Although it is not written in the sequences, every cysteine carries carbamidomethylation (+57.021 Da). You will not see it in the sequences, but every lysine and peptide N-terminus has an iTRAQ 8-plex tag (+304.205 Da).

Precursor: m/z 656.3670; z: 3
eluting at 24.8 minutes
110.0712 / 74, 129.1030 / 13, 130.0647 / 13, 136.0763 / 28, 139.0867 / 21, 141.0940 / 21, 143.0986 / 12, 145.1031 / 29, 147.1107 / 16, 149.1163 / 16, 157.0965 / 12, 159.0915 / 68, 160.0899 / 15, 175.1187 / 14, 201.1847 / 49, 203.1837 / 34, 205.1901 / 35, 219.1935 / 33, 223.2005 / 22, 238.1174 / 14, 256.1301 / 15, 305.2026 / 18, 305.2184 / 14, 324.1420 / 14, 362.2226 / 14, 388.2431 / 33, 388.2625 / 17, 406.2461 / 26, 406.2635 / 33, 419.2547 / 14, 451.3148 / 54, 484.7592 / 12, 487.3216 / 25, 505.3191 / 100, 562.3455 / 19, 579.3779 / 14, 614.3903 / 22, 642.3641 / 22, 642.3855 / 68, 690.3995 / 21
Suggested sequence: TVHWGTPSAFQK
Estimated confidence: strong
Modified residues: only the fixed ones | Monoisotopic mass: 1966.0886 Da | Mass error: -4.8 ppm | Bonds covered: 5 of 11 | Protein: X-prolyl aminopeptidase 2 (XPNPEP2, A0ABI7W527) | Position in protein: 466-477 | Measured neutral mass: 1966.079 Da
Assigned peaks:
505.3191 → b(2)
110.0712 → immonium H
642.3855 → b(3)
159.0915 → immonium W
451.3148 → y(1)
406.2635 → b(1)
487.3216 → b(2)-H2O
614.3903 → a(3)
562.3455 → y(2)-NH3
256.1301 → int(GTP)
238.1174 → int(GTP-H2O)
324.1420 → int(HW)
579.3779 → y(2)
484.7592 → b(6)-H2O++

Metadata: Species sampled: Felis catus. Experimental condition: time: 7 days post-infection. Proteolysis: trypsin. Acquired on TripleTOF 5600.